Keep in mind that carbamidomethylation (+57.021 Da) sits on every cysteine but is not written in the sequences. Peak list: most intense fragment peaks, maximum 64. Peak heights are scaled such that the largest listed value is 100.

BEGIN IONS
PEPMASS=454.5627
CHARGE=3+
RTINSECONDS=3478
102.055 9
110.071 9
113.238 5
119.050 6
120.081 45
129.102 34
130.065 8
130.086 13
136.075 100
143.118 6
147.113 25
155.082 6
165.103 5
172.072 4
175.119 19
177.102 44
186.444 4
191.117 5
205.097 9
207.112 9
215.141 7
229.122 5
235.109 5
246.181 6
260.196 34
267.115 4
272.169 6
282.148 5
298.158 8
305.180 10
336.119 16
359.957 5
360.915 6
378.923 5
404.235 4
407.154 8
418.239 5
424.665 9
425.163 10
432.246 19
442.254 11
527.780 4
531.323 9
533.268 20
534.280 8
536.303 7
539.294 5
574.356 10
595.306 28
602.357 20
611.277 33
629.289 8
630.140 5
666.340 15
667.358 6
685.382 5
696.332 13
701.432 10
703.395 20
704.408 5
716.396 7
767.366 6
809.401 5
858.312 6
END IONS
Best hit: KFGAEYAYGDIK
Est. probability: 0.99
Mods: none
Formula: C64H92N14O19
Monoisotopic mass: 1360.6663 Da
Error: -0.0 ppm
Intensity explained: 58%
Bonds covered: 7 of 11
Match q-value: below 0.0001
Protein: Thioredoxin reductase (BATR1942_15300, A0ABM5M1P7)
Species: Bacillus atrophaeus
Neutral mass: 1360.666 Da
Residues the ladder does not order: K1-A4, G9-D10
Fragment ions:
ion	m/z
y1	147.113
y2	260.196
y4	432.246
y5	595.306
y5²⁺	298.158
y6	666.340
b4	404.235
b5	533.268
b6	696.332
b7	767.366
y1-H2O	129.102
y1-NH3	130.086
int. FG-CO	177.102
int. FG	205.097
int. YA-CO	207.112
int. YA	235.109
int. YGD	336.119
int. AYGD	407.154
imm E	102.055
imm F	120.081
imm Y	136.075

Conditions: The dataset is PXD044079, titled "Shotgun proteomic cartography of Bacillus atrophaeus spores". The sample analysed here came from Bacillus atrophaeus ATCC 9372. Recorded for this sample: strain: ATCC 9372; material: spores; extract: SDS-PAGE single band, trypsin digest. Cleaved with trypsin. MS used: Q Exactive HF.